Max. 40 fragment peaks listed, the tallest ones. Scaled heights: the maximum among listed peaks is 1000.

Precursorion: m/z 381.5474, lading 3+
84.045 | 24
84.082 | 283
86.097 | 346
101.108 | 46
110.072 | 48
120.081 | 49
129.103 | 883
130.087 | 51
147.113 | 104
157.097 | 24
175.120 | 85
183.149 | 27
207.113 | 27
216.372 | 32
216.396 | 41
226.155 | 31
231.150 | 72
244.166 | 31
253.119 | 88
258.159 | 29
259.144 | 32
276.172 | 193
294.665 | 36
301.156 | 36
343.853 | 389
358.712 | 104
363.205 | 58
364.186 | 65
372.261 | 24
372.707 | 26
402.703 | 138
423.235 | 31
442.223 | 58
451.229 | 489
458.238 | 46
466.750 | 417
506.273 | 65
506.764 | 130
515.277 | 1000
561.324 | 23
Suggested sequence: LPSEQRERK
Conf.: 99%
Alternative assignments: none
Modifications: none | Elemental formula: C47H83N17O16 | Monoisotopic mass: 1141.6204 Da | Cleavages seen: 5 of 8 | From protein: Serine/threonine-protein kinase A-Raf (Araf, P04627) | Species: Mus musculus | Order not fixed by the main ion series: Q5-R8
Identified fragments: imm. E-H2O at 84.045 | imm. K-NH3 at 84.082 | imm. L/I at 86.097 | imm. K at 101.108 | y1-H2O at 129.103 | y1-NH3 at 130.087 | y1 at 147.113 | a2 at 183.149 | y8 3+ at 343.853 | y5 2+ at 358.712 | y6 2+ at 423.235 | y7-NH3 2+ at 458.238 | y7 2+ at 466.750 | y8-H2O 2+ at 506.273 | y8-NH3 2+ at 506.764 | y8 2+ at 515.277

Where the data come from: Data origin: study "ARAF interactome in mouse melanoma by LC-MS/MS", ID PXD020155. Material from Mus musculus was analysed. Sample conditions: strain: NRAS-mutated mouse melanoma cells; material: cultured melanoma cells; medium: HAM F-12 with 10% fetal bovine serum; extract: anti-ARAF immunoprecipitation, on-bead tryptic digest. enzyme=trypsin. Measured on Q Exactive HF-X (HCD).